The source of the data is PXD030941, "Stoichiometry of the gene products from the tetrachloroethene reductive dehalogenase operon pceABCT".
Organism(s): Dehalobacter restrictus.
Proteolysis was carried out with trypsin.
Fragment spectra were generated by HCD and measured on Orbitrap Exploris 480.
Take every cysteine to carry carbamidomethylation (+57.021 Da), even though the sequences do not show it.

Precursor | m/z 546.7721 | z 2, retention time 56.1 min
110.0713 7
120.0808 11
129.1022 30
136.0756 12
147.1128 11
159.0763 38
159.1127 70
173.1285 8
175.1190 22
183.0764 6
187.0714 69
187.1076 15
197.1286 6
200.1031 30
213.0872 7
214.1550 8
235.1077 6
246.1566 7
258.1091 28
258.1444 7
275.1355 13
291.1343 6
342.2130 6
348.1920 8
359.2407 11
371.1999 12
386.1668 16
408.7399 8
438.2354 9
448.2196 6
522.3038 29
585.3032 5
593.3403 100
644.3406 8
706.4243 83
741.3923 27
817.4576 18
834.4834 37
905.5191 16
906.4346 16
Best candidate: SVSSFFYQK (prob. 99%)
Chemical formula: C52H73N11O15; Precursor mass error: +0.8 ppm; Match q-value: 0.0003; Protein match: Chemotaxis protein CheR (GQ588_11780, A0A857DIV7); Organism: Dehalobacter restrictus; Precursor neutral mass: 1091.530 Da; Residues whose order the peaks leave open: S1-V2, S3-F5, Y7-Q8
Identified fragments: 120.0808 (F immonium) | 129.1022 (y1-H2O) | 136.0756 (Y immonium) | 147.1128 (y1) | 159.1127 (a2) | 187.1076 (b2) | 258.1444 (y2-NH3) | 438.2354 (y3) | 585.3032 (y4) | 906.4346 (y7)